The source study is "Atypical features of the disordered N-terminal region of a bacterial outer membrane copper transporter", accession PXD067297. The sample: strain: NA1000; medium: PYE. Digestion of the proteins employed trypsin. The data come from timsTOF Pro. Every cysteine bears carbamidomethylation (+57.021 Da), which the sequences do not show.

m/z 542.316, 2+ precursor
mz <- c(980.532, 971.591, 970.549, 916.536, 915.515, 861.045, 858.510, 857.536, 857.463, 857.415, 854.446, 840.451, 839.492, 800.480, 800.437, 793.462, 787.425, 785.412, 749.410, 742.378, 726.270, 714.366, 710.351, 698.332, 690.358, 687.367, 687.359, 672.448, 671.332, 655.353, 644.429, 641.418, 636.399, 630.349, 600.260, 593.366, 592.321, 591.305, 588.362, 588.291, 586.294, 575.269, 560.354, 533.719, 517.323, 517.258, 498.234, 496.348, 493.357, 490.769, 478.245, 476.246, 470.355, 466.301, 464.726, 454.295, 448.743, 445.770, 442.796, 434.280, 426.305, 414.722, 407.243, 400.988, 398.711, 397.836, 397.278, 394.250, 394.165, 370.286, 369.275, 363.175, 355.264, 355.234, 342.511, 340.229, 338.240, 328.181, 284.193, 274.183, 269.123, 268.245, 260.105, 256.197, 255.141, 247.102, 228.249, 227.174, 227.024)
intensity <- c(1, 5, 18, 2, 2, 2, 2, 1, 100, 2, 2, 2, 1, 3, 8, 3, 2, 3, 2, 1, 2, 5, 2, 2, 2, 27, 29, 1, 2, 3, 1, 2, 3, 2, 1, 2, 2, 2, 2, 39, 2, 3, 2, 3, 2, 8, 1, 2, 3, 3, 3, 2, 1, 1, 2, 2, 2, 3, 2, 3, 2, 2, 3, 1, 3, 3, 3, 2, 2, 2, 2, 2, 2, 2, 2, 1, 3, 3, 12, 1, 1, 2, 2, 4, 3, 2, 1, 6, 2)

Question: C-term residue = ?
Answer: Arginine, R.

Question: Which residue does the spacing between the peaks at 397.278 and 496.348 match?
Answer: The distance between the peaks is 99.070, which fits the residue mass of valine (V), 99.068.

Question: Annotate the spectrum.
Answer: 517.258 y4 | 588.291 y5 | 687.359 y6 | 800.437 y7 | 857.463 y8 | 970.549 y9 | 227.174 b2 | 284.193 b3 | 397.278 b4 | 496.348 b5 | 255.141 y2-NH3 | 840.451 y8-NH3 | 256.197 a3

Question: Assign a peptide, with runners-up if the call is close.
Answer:
1. ILGLVANMPR (confidence 99%)

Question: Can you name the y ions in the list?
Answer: y4, y5, y6, y7, y8 and y9.

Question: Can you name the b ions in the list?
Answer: b2, b3, b4 and b5.

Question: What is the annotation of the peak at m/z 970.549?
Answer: The identity of the m/z 970.549 peak is y9: the last 9 residues (LGLVANMPR), charge 1+.